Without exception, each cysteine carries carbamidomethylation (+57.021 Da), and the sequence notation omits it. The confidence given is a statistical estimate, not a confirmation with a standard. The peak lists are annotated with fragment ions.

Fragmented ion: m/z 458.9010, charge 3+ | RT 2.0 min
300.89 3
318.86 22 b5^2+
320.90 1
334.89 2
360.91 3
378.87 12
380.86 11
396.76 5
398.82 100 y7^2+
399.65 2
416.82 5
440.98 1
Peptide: EHRRGPWGHSR - 60% / none of these - 40%

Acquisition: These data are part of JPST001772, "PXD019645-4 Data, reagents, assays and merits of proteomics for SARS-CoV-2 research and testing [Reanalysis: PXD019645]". Digestion of the proteins employed trypsin. Instrument: Orbitrap Fusion Lumos. Fragment masses are of low resolution, good to about 0.5 m/z.